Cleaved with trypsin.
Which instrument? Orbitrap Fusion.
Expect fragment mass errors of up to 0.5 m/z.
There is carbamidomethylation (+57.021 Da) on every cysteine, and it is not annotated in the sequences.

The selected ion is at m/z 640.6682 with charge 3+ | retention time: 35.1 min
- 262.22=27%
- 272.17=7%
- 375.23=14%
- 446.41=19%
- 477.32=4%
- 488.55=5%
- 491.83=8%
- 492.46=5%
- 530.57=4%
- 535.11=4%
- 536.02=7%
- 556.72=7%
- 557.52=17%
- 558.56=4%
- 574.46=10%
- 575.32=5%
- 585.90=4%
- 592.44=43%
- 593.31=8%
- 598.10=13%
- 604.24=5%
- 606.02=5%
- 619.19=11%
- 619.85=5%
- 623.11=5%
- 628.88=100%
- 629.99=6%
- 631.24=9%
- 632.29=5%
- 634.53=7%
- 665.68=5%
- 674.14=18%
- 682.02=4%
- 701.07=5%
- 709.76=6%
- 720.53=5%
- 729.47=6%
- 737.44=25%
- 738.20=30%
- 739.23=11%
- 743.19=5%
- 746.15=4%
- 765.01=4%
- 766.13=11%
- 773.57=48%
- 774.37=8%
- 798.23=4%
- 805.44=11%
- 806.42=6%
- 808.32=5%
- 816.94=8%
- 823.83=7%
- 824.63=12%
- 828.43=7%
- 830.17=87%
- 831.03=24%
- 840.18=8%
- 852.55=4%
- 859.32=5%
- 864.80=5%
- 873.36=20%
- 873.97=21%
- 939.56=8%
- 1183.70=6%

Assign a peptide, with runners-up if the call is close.
KIPEAEALEMAYQAISR
Confidence: 0.99

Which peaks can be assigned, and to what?
- y2, 262.22
- y3, 375.23
- y4, 446.41
- y9++, 535.11
- y5, 574.46
- y5 isotope, 575.32
- b11++, 592.44
- b12++, 674.14
- y6, 737.44
- b13++, 738.20
- b14++, 773.57
- b15++, 830.17
- y15++, 840.18
- b8, 852.55
- b16++, 873.36
- y8, 939.56
- b11, 1183.70